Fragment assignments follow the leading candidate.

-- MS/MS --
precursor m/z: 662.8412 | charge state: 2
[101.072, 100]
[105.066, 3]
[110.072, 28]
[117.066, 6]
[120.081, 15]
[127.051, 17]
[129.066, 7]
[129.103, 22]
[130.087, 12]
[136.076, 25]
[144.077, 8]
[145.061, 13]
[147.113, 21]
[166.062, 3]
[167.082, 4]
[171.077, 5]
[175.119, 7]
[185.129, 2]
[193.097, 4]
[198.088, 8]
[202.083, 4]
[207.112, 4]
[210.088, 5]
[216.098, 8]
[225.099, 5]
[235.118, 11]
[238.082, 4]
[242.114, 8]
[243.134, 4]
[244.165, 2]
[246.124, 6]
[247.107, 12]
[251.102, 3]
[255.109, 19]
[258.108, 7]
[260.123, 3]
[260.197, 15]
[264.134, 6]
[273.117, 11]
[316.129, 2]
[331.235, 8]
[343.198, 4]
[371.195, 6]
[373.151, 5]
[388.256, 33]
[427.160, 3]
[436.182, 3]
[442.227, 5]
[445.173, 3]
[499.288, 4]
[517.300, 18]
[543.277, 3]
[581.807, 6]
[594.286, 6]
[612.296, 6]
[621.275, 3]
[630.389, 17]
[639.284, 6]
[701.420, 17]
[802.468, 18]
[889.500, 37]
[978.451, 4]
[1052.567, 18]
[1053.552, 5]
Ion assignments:
101.072  imm(Q)
117.066  a2+
127.051  b2-H2O+
129.066  internal GA
129.103  y1-H2O+
130.087  y1-NH3+
136.076  imm(Y)
145.061  b2+
147.113  y1+
185.129  internal AL
198.088  internal SQ-H2O
216.098  internal SQ
242.114  internal STA-H2O
243.134  internal LE
251.102  internal YS
255.109  b3-H2O+
258.108  internal EGA
260.123  internal STA
260.197  y2+
273.117  b3+
331.235  y3+
371.195  internal ALEG
388.256  y4+
436.182  b4+
499.288  y5-H2O+
517.300  y5+
581.807  y11-H2O++
630.389  y6+
701.420  y7+
802.468  y8+
889.500  y9+
1052.567  y10+
Top candidate: GSQYSTALEGALK
Confidence in the match: firm, 99%
Not ruled out: none
Theoretical neutral mass: 1323.6670 Da
Precursor error: +0.6 ppm
Matched intensity: 72%
Backbone bonds with an ion: 11 of 12
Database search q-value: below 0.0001
From protein: glutamine--fructose-6-phosphate transaminase (isomerizing) (gfa1, Q7S0B7)
Observed mass: 1323.668 Da
Stretches of unproven order: G1-S2

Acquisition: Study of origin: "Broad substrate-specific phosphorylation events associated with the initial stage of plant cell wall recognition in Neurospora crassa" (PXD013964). The sample is from Neurospora crassa. Protein cleavage by trypsin. The peptides were measured on Q Exactive.